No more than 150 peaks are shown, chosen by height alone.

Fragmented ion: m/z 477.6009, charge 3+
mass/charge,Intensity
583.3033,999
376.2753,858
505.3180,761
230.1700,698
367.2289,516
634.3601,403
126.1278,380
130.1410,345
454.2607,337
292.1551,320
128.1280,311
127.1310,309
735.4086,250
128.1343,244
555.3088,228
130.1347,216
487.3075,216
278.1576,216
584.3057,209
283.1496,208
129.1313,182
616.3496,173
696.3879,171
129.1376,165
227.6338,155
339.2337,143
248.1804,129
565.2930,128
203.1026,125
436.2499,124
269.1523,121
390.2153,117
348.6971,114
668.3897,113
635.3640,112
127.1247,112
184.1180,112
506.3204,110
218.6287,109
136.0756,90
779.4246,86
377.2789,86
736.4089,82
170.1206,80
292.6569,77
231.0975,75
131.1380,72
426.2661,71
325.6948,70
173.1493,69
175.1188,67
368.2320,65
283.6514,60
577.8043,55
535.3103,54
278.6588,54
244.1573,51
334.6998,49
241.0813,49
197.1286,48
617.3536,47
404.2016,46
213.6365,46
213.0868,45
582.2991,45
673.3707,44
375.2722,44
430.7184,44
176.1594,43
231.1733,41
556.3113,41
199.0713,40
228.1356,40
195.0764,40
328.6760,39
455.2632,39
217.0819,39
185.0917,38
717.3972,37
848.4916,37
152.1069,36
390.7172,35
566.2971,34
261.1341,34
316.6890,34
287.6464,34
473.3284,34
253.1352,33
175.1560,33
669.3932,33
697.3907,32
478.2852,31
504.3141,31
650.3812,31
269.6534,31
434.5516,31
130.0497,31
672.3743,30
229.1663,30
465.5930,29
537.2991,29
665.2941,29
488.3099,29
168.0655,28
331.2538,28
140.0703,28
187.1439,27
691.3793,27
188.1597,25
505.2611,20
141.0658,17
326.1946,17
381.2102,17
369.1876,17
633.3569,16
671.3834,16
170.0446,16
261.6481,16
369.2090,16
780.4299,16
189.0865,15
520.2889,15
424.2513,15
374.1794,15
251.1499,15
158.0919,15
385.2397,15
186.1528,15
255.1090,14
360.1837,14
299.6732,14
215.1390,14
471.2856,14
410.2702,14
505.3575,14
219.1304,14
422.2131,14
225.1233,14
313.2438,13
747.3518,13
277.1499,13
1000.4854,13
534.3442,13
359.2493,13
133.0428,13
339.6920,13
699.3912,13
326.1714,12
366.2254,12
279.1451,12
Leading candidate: [+229.1629]-HSQ[+0.9840]LTEEK[+229.1629] (confidence 0.99)
Molecular formula: C56[13C]8H105N13[15N]2O21 | Calculated mass: 1429.7819 Da | Precursor error: -0.7 ppm | Explained intensity: 81% | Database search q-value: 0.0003 | Order taken from the database: none
Fragment annotation:
| m/z | ion |
|---|---|
| 376.2753 | y1 +K[+229.1629] |
| 505.3180 | y2 +E |
| 634.3601 | y3 +E |
| 735.4086 | y4 +T |
| 848.4916 | y5 +L |
| 367.2289 | b1 +[+229.1629]-H |
| 184.1180 | b1^2 |
| 454.2607 | b2 +S |
| 227.6338 | b2^2 |
| 583.3033 | b3 +Q[+0.9840] |
| 292.1551 | b3^2 |
| 696.3879 | b4 +L |
| 348.6971 | b4^2 |
| 359.2493 | y1-NH3 |
| 487.3075 | y2-H2O |
| 244.1573 | y2-H2O^2 |
| 616.3496 | y3-H2O |
| 717.3972 | y4-H2O |
| 436.2499 | b2-H2O |
| 218.6287 | b2-H2O^2 |
| 565.2930 | b3-H2O |
| 283.1496 | b3-H2O^2 |
| 339.6920 | b4-H2O^2 |
| 779.4246 | b5-H2O |
| 390.2153 | b5-H2O^2 |
| 339.2337 | a1 |
| 426.2661 | a2 |
| 555.3088 | a3 |
| 668.3897 | a4 |
| 187.1439 | int(LT-CO) |
| 189.0865 | int(SQ[+0.9840]-CO) |
| 197.1286 | int(LT-H2O) |
| 199.0713 | int(SQ[+0.9840]-H2O) |
| 203.1026 | int(TE-CO) |
| 213.0868 | int(TE-H2O) |
| 215.1390 | int(LT) |
| 217.0819 | int(SQ[+0.9840]) |
| 231.0975 | int(TE) |
| 230.1700 | whole tag |
| 126.1278 | reporter |
| 127.1247 | reporter |
| 127.1310 | reporter |
| 128.1280 | reporter |
| 128.1343 | reporter |
| 129.1313 | reporter |
| 129.1376 | reporter |
| 130.1347 | reporter |
| 130.1410 | reporter |
| 131.1380 | reporter |
| 219.1304 | b2-H2O^2 iso1 |
| 228.1356 | b2^2 iso1 |
| 231.1733 | whole tag iso1 |
| 283.6514 | b3-H2O^2 iso1 |
| 292.6569 | b3^2 iso1 |
| 368.2320 | b1 iso1 |
| 377.2789 | y1 iso1 |
| 390.7172 | b5-H2O^2 iso1 |
| 455.2632 | b2 iso1 |
| 488.3099 | y2-H2O iso1 |
| 506.3204 | y2 iso1 |
| 556.3113 | a3 iso1 |
| 566.2971 | b3-H2O iso1 |
| 584.3057 | b3 iso1 |
| 617.3536 | y3-H2O iso1 |
| 635.3640 | y3 iso1 |
| 669.3932 | a4 iso1 |
| 697.3907 | b4 iso1 |
| 736.4089 | y4 iso1 |
| 780.4299 | b5-H2O iso1 |

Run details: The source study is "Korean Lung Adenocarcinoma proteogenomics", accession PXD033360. Species sampled: Homo sapiens. Experimental condition: material: lung tissue; clinical group: never-smoker lung adenocarcinoma without EGFR or ALK alteration; extract: tryptic peptides, high-pH reversed-phase fraction, global proteome; fraction: 10. Cleaved with trypsin. Note that the data were acquired on Q Exactive with HCD fragmentation.